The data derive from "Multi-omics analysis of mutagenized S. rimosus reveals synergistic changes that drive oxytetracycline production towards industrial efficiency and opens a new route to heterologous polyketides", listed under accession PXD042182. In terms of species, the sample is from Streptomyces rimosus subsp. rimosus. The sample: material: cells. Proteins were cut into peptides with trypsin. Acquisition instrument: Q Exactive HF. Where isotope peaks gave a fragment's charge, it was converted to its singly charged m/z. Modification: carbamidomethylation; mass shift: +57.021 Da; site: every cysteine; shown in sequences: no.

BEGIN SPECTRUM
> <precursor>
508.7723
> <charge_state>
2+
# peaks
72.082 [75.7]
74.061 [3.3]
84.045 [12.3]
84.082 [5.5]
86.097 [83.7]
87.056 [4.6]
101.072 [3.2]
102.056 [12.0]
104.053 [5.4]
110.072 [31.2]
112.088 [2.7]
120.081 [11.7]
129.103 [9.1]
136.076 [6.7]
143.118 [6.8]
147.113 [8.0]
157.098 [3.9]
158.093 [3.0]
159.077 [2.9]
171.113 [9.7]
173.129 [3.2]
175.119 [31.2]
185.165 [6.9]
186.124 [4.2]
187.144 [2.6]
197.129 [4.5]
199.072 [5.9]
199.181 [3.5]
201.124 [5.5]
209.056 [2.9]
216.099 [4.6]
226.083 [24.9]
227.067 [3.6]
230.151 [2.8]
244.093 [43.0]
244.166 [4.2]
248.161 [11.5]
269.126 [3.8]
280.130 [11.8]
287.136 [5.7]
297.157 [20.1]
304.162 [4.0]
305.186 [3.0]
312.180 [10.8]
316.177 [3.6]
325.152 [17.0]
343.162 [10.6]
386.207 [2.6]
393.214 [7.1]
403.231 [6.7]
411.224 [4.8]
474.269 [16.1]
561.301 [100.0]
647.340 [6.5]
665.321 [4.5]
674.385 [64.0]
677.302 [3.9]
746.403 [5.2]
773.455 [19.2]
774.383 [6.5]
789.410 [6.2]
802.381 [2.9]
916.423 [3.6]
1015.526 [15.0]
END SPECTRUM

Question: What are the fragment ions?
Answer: 72.082 imm(V), 84.045 imm(E-H2O), 86.097 imm(L/I), 87.056 imm(N), 102.056 a1, 112.088 imm(R-NH3), 143.118 internal-AV-CO, 158.093 y1-NH3, 159.077 internal-SA, 171.113 internal-AV, 173.129 internal-IS-CO, 175.119 y1, 201.124 internal-IS, 216.099 a2, 226.083 b2-H2O, 227.067 b2-NH3, 244.093 b2, 287.136 y2-NH3, 304.162 y2, 325.152 b3-H2O, 343.162 b3, 386.207 y3-NH3, 403.231 y3, 474.269 y4, 561.301 y5, 674.385 y6, 773.455 y7

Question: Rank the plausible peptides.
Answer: ENVISAVER
Match probability: 0.99

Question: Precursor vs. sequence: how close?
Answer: The expected m/z is 508.7722, making the error +0.2 ppm.

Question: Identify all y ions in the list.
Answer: y1, y2, y3, y4, y5, y6 and y7.

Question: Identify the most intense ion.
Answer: The ion y5 accounts for m/z 561.301: the last 5 residues (SAVER), charge 1+.

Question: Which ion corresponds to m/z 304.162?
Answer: For m/z 304.162, the assignment is y2: the last 2 residues (ER), charge 1+.